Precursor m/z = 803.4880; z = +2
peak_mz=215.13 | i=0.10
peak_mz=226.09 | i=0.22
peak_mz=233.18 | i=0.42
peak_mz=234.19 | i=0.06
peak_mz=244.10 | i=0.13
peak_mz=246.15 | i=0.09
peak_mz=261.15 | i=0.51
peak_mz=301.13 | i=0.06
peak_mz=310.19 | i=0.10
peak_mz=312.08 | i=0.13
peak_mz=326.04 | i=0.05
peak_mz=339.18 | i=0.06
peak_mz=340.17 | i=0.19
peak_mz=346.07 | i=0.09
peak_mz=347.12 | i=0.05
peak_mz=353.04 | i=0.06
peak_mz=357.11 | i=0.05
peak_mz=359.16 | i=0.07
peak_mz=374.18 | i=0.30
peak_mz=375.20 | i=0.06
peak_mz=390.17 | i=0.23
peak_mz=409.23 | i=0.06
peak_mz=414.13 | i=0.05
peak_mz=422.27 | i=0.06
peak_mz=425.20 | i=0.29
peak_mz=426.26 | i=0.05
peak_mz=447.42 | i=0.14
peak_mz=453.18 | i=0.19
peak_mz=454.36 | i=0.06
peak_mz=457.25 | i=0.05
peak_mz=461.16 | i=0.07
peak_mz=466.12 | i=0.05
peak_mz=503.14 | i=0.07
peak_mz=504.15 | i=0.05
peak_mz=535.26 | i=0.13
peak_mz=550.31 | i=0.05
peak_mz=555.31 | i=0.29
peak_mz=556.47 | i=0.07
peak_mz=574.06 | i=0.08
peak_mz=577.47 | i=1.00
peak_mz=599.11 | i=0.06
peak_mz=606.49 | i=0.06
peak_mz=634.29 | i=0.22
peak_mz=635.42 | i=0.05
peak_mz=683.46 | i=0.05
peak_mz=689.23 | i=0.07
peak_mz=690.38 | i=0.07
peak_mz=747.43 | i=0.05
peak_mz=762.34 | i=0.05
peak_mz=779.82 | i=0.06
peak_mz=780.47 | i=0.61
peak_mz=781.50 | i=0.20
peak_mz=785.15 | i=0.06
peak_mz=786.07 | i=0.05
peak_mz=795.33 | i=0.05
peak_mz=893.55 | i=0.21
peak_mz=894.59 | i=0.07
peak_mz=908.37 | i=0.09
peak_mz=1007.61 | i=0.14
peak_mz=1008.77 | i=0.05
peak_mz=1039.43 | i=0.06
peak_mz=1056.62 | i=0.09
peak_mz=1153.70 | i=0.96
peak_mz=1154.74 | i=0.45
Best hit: (-17.03)-QDLIPYLPKPVLVK (0.99)
Precursor mass error: +4.5 ppm | Share of listed intensity explained: 54% | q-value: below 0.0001 | Taxon: Bacillus subtilis | Observed mass: 1604.961 Da
Labelled peaks:
peak_mz=215.13 | i=0.10 | assignment=?
peak_mz=226.09 | i=0.22 | assignment=?
peak_mz=233.18 | i=0.42 | assignment=?
peak_mz=234.19 | i=0.06 | assignment=?
peak_mz=244.10 | i=0.13 | assignment=?
peak_mz=246.15 | i=0.09 | assignment=y2
peak_mz=261.15 | i=0.51 | assignment=?
peak_mz=301.13 | i=0.06 | assignment=?
peak_mz=310.19 | i=0.10 | assignment=?
peak_mz=312.08 | i=0.13 | assignment=a3
peak_mz=326.04 | i=0.05 | assignment=?
peak_mz=339.18 | i=0.06 | assignment=?
peak_mz=340.17 | i=0.19 | assignment=b3
peak_mz=346.07 | i=0.09 | assignment=?
peak_mz=347.12 | i=0.05 | assignment=?
peak_mz=353.04 | i=0.06 | assignment=?
peak_mz=357.11 | i=0.05 | assignment=?
peak_mz=359.16 | i=0.07 | assignment=y3
peak_mz=374.18 | i=0.30 | assignment=?
peak_mz=375.20 | i=0.06 | assignment=?
peak_mz=390.17 | i=0.23 | assignment=?
peak_mz=409.23 | i=0.06 | assignment=?
peak_mz=414.13 | i=0.05 | assignment=?
peak_mz=422.27 | i=0.06 | assignment=?
peak_mz=425.20 | i=0.29 | assignment=a4
peak_mz=426.26 | i=0.05 | assignment=?
peak_mz=447.42 | i=0.14 | assignment=y8²⁺
peak_mz=453.18 | i=0.19 | assignment=b4
peak_mz=454.36 | i=0.06 | assignment=b4+i
peak_mz=457.25 | i=0.05 | assignment=?
peak_mz=461.16 | i=0.07 | assignment=?
peak_mz=466.12 | i=0.05 | assignment=?
peak_mz=503.14 | i=0.07 | assignment=?
peak_mz=504.15 | i=0.05 | assignment=?
peak_mz=535.26 | i=0.13 | assignment=?
peak_mz=550.31 | i=0.05 | assignment=b5
peak_mz=555.31 | i=0.29 | assignment=y5
peak_mz=556.47 | i=0.07 | assignment=y5+i
peak_mz=574.06 | i=0.08 | assignment=?
peak_mz=577.47 | i=1.00 | assignment=y10²⁺
peak_mz=599.11 | i=0.06 | assignment=?
peak_mz=606.49 | i=0.06 | assignment=?
peak_mz=634.29 | i=0.22 | assignment=?
peak_mz=635.42 | i=0.05 | assignment=?
peak_mz=683.46 | i=0.05 | assignment=y6
peak_mz=689.23 | i=0.07 | assignment=?
peak_mz=690.38 | i=0.07 | assignment=?
peak_mz=747.43 | i=0.05 | assignment=?
peak_mz=762.34 | i=0.05 | assignment=?
peak_mz=779.82 | i=0.06 | assignment=?
peak_mz=780.47 | i=0.61 | assignment=y7
peak_mz=781.50 | i=0.20 | assignment=y7+i
peak_mz=785.15 | i=0.06 | assignment=?
peak_mz=786.07 | i=0.05 | assignment=?
peak_mz=795.33 | i=0.05 | assignment=?
peak_mz=893.55 | i=0.21 | assignment=y8
peak_mz=894.59 | i=0.07 | assignment=y8+i
peak_mz=908.37 | i=0.09 | assignment=?
peak_mz=1007.61 | i=0.14 | assignment=?
peak_mz=1008.77 | i=0.05 | assignment=?
peak_mz=1039.43 | i=0.06 | assignment=?
peak_mz=1056.62 | i=0.09 | assignment=y9
peak_mz=1153.70 | i=0.96 | assignment=y10
peak_mz=1154.74 | i=0.45 | assignment=y10+i

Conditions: This one is from Bacillus subtilis subsp. subtilis NCIB 3610 = ATCC 6051 = DSM 10. Sample conditions: strain: NCIB 3610; material: pellicle biofilm cells; time: 32 h. The protease here was trypsin. Fragmented using HCD. Fragment m/z values are accurate only to about 0.5.